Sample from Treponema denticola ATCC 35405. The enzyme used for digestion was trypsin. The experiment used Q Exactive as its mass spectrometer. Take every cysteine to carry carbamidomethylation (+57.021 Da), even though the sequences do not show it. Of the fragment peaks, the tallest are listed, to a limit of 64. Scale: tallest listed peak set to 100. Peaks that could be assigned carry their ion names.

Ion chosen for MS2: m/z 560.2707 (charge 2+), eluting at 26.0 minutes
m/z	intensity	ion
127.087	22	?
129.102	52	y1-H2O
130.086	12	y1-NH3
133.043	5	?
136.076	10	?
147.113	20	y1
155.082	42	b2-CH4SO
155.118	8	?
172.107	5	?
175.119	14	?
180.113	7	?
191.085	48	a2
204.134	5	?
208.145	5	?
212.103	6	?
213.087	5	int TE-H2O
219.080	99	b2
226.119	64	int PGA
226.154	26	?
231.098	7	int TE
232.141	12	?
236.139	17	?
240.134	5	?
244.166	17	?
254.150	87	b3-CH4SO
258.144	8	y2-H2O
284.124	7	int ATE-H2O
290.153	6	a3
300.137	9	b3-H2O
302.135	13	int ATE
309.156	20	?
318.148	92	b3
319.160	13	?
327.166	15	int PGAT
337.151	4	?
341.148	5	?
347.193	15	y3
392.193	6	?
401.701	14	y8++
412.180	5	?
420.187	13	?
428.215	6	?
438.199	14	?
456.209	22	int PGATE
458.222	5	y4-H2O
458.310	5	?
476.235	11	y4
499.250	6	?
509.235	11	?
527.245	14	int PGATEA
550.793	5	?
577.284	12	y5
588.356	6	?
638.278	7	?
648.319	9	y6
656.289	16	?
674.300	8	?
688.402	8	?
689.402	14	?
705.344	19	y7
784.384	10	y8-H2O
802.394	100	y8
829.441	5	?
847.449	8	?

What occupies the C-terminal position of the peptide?
Lysine, symbol K.

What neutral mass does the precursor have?
It is 1118.527 Da, since (m/z − 1.00728) × 2 gives that value.

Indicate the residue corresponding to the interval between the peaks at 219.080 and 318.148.
The gap comes to 99.068. The residue that fits is valine (V), residue mass 99.068.

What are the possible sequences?
  M(ox)AVPGATEAEK | very strong, 99%

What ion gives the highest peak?
Ion: y8. m/z: 802.394. Corresponds to the last 8 residues (PGATEAEK), charge 1+.

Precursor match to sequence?
Theoretical m/z = 560.2712, thus error = -0.8 ppm.

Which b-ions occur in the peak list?
b2 and b3.